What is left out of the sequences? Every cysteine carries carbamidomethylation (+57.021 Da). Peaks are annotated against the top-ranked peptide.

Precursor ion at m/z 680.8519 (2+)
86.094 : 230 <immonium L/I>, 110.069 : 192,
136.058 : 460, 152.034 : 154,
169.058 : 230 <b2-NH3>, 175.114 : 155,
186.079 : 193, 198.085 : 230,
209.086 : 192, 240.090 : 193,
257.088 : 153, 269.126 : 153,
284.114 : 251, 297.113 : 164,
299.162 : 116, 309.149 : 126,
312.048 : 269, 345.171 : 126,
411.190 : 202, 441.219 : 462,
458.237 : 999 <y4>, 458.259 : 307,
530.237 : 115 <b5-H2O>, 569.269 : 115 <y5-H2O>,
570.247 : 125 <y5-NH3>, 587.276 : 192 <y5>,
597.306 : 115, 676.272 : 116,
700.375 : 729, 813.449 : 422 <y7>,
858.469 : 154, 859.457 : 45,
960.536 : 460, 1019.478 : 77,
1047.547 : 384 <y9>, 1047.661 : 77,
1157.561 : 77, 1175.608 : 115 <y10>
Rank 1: GQQSFIIEPGER
Est. probability: 0.99
Molecular formula: C59H93N17O20 | Calculated mass: 1359.6783 Da | Error: +8.1 ppm | Backbone bonds with an ion: 5 of 11 | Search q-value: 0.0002 | Species: Klebsiella pneumoniae | Residues whose order the peaks leave open: G1-Q2, S4-F5, P9-R12

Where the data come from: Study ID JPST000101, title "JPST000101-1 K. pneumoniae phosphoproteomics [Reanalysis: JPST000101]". Sample source (organism): Klebsiella pneumoniae. Experimental condition: extract: phosphopeptide enrichment. Proteins were subjected to digestion with trypsin. Which instrument? TripleTOF 5600.